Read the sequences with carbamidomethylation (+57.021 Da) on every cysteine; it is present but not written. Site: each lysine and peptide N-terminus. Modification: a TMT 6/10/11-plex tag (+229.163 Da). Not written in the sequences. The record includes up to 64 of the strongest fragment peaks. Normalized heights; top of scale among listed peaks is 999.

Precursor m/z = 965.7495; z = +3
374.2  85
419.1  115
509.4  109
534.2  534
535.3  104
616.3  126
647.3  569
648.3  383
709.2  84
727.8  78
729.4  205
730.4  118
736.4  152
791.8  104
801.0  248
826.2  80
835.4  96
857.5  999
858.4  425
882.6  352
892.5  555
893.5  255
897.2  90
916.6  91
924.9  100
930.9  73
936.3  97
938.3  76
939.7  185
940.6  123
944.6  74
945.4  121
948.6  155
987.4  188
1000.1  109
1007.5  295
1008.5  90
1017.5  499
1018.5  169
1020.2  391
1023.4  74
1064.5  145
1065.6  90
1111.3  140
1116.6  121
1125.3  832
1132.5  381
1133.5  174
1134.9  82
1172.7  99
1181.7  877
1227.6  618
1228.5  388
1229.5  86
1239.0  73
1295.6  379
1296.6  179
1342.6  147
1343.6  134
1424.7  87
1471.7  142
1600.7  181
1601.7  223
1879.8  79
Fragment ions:
y3	419.1
y8++	509.4
y4	534.2
y4 13C	535.3
b3	616.3
y5	647.3
b4	729.4
b4 13C	730.4
b10++	736.4
b11-H2O++	791.8
b11++	801.0
y7	857.5
y7 13C	858.4
b12++	882.6
b5	892.5
b5 13C	893.5
y14++	916.6
b13-H2O++	930.9
b6	1007.5
b6 13C	1008.5
y8	1017.5
y8 13C	1018.5
b14++	1020.2
b7	1064.5
b7 13C	1065.6
b16++	1125.3
y9	1132.5
y9 13C	1133.5
b17-H2O++	1172.7
b17++	1181.7
b8	1227.6
b8 13C	1228.5
b18++	1239.0
y10	1295.6
y10 13C	1296.6
b9	1342.6
b9 13C	1343.6
y11	1424.7
b10	1471.7
b11	1600.7
b11 13C	1601.7
Putative IDs:
#1 EEQLYDGYDEEYDCPILDEDR | 0.99
Modifications: only the fixed ones
Chemical formula: C121[13C]4H180N27[15N]O49S
Bonds covered: 15 of 20
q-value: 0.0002
Source protein: Adenylate kinase isoenzyme 6 (AK6, Q9Y3D8)
Measured neutral mass: 2894.227 Da
Order not shown by the fragments: E1-Q3, P15-I16, E19-R21

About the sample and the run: The biological source of the sample is Homo sapiens. Experimental condition: fraction: 2. For digestion, trypsin was used. Setup: Orbitrap Fusion Lumos, CID. Low-resolution MS/MS; allow 0.5 m/z on fragment masses.